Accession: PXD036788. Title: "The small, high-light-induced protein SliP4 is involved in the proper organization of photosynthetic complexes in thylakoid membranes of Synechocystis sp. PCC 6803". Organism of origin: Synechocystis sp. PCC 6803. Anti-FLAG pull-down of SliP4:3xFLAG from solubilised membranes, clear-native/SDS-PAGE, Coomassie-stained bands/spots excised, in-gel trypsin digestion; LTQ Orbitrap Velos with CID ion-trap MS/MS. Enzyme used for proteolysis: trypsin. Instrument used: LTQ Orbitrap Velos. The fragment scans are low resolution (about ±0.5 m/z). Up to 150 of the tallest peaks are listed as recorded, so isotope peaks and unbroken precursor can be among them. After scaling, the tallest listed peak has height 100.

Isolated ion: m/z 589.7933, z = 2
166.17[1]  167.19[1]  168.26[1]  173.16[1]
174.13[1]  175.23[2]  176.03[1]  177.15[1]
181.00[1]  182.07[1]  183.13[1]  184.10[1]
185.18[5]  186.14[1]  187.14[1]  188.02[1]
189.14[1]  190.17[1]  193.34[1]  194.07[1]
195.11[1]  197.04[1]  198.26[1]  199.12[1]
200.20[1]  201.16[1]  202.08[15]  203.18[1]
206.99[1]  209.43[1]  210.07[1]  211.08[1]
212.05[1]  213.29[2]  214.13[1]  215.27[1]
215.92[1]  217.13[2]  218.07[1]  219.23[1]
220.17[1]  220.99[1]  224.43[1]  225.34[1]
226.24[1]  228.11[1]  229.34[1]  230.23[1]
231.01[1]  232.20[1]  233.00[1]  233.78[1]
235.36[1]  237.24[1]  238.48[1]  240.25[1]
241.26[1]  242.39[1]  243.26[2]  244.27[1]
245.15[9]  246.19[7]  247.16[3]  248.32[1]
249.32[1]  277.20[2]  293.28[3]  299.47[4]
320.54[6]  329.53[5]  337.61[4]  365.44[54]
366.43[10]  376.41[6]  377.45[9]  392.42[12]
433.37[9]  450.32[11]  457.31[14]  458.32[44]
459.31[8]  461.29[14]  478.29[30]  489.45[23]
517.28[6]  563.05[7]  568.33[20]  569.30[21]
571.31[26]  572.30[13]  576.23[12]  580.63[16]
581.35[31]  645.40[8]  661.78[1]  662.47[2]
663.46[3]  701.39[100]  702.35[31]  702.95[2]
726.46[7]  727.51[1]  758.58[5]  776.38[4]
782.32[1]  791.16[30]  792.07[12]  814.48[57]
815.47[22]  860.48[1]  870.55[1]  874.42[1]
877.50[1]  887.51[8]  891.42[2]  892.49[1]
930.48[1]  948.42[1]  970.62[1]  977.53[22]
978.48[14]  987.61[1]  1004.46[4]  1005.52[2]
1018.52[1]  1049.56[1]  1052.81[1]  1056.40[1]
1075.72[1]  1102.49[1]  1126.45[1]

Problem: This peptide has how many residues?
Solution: It has 10 residues.

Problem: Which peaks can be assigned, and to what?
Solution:
175.23	y_1 +R
701.39	y_6
814.48	y_7 +L
977.53	y_8 +Y
202.08	b_2 +SN
478.29	b_4 +YL
1004.46	b_9
568.33	y_5-18
569.30	y_5-17
185.18	b_2-17
461.29	b_4-17
576.23	b_5-17
450.32	a_4
489.45	y_4 or y_8^2
580.63	parent-18^2
702.35	y_6 M+1
815.47	y_7 M+1
978.48	y_8 M+1
1005.52	b_9 M+1

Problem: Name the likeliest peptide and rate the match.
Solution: SNYLDPSNIR (99%)

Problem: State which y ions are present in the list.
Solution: y1, y6, y7 and y8.

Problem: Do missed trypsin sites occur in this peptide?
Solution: Missed cleavages: none.

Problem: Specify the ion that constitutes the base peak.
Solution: You are looking at y_6 at m/z 701.39, which corresponds to the last 6 residues (DPSNIR), charge 1+.

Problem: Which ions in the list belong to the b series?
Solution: b2, b4 and b9.